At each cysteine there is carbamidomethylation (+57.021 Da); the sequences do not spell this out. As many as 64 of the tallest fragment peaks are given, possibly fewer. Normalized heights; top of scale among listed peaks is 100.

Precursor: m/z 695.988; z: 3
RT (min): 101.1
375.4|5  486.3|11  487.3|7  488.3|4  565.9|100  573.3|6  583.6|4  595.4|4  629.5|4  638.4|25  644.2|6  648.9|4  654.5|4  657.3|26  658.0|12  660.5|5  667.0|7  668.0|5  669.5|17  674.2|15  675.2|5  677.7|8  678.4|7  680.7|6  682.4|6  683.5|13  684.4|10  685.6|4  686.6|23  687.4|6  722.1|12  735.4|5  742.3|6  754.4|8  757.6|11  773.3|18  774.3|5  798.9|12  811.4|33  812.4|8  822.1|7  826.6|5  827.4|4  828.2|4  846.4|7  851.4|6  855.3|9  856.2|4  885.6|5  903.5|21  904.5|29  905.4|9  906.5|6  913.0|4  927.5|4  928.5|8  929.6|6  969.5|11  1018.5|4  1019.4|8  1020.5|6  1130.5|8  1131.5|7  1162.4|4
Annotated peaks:
| m/z | ion |
|---|---|
| 754.4 | y6 |
| 811.4 | y7 |
| 657.3 | y11++ |
| 722.1 | y12++ |
| 757.6 | y13++ |
| 822.1 | y14++ |
| 573.3 | b5 |
| 644.2 | b6 |
| 773.3 | b7 |
| 1162.4 | b10 |
| 638.4 | b11++ |
| 686.6 | b13-H2O++ |
| 774.3 | b7 M+1 |
| 812.4 | y7 M+1 |
Possible peptides:
- GEEQEAEFQNLGGPYYVR (99%)
Formula: C92H132N24O32; Theoretical neutral mass: 2084.9439 Da; Intensity explained: 29%; Backbone bonds with an ion: 7 of 17; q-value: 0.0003; Organism: Magallana gigas; Precursor neutral mass: 2084.942 Da; Residues the ladder does not order: G1-Q4, F8-N10, G13-R18

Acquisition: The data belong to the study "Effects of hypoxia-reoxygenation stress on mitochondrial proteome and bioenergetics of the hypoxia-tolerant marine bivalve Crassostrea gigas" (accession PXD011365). The origin of the sample is Magallana gigas. Proteins were digested with trypsin. The peptide ions were fragmented by CID. Fragment tolerance: 0.5 m/z.